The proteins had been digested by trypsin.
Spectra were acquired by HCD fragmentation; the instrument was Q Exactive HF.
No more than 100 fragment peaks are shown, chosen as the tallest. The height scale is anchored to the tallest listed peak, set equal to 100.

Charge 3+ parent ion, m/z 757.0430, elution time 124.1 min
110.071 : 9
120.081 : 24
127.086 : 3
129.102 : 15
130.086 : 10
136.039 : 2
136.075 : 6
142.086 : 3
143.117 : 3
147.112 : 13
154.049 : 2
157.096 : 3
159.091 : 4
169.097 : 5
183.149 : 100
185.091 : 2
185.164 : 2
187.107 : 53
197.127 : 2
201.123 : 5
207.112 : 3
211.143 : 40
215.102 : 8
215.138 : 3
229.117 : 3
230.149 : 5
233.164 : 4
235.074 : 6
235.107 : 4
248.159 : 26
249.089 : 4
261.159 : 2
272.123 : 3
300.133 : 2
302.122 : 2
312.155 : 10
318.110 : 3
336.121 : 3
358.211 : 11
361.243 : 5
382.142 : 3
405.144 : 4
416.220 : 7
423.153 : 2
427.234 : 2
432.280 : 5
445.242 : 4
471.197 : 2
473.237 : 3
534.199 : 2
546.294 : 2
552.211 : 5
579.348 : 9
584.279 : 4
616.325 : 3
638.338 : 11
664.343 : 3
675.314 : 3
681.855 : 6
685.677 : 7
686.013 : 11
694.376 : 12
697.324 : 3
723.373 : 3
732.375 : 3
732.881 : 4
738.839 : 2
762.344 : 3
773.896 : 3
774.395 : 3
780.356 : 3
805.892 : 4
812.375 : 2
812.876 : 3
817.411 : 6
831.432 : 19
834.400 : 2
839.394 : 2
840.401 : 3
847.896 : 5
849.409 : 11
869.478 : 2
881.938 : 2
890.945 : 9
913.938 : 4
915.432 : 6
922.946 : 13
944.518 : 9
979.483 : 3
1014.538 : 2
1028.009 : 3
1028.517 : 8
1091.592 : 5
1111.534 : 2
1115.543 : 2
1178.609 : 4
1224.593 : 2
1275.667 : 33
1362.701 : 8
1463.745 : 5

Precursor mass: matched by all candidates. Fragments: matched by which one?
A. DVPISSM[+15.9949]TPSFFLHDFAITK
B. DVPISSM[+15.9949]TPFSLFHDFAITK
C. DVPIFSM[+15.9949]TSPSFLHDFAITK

Candidate C. Ion matches (b and y): 16 for A, 16 for B and 25 for C.

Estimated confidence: 99%
Annotation: [(147.112, "y1"), (248.159, "y2"), (361.243, "y3"), (432.280, "y4"), (579.348, "y5"), (694.376, "y6"), (831.432, "y7"), (416.220, "y7²⁺"), (944.518, "y8"), (1091.592, "y9"), (546.294, "y9²⁺"), (1178.609, "y10"), (1275.667, "y11"), (638.338, "y11²⁺"), (1362.701, "y12"), (681.855, "y12²⁺"), (1463.745, "y13"), (732.375, "y13²⁺"), (805.892, "y14²⁺"), (849.409, "y15²⁺"), (922.946, "y16²⁺"), (979.483, "y17²⁺"), (1028.009, "y18²⁺"), (685.677, "y18³⁺"), (215.102, "b2"), (312.155, "b3"), (129.102, "y1-H2O"), (130.086, "y1-NH3"), (230.149, "y2-H2O"), (723.373, "y13-H2O²⁺"), (773.896, "y14-CH4SO²⁺"), (817.411, "y15-CH4SO²⁺"), (840.401, "y15-H2O²⁺"), (890.945, "y16-CH4SO²⁺"), (913.938, "y16-H2O²⁺"), (187.107, "a2"), (157.096, "internal-SP-CO"), (183.149, "internal-PI-CO"), (185.091, "internal-SP"), (197.127, "internal-VP"), (207.112, "internal-FS-CO"), (211.143, "internal-PI"), (215.138, "internal-IT"), (233.164, "internal-IF-CO"), (235.074, "internal-SM[+15.9949]"), (235.107, "internal-FS"), (249.089, "internal-M[+15.9949]T"), (261.159, "internal-IF"), (272.123, "internal-SPS"), (318.110, "internal-SM[+15.9949]T-H2O"), (336.121, "internal-SM[+15.9949]T"), (358.211, "internal-PIF"), (382.142, "internal-FSM[+15.9949]"), (423.153, "internal-SM[+15.9949]TS"), (445.242, "internal-PIFS"), (471.197, "internal-HDFA"), (697.324, "internal-PSFLHD"), (110.071, "imm. H"), (120.081, "imm. F"), (686.013, "y18³⁺ isotope"), (732.881, "y13²⁺ isotope"), (774.395, "y14-CH4SO²⁺ isotope")]